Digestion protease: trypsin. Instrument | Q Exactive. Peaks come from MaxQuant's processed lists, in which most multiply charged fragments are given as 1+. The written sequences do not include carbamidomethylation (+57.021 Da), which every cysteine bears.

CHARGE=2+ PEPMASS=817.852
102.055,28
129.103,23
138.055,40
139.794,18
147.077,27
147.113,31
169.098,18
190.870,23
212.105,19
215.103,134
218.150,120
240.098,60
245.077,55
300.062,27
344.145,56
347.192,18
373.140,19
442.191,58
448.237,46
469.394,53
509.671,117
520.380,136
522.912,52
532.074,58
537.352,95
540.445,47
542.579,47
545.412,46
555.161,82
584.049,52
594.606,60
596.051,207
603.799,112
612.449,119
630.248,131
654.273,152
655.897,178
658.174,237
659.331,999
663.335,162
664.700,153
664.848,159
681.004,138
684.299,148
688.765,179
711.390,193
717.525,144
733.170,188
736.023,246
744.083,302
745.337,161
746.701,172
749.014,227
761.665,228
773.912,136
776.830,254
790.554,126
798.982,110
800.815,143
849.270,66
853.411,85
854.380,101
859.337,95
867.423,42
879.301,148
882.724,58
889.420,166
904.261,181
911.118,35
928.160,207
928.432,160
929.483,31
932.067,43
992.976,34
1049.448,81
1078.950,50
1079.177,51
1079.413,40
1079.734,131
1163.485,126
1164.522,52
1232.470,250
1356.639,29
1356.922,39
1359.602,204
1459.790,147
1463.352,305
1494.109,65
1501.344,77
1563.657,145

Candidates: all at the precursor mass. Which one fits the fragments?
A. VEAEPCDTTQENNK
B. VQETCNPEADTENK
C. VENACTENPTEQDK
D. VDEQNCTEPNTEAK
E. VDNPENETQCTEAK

D: VDEQNCTEPNTEAK.

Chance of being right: 0.99
Labelled peaks: imm. E (102.055), y1-18 (129.103), y1 (147.113), b2 (215.103), y2 (218.150), b3 (344.145), y3 (347.192), y4 (448.237), y6 (659.331), y8 (889.420), y9 (1049.448), y10 (1163.485)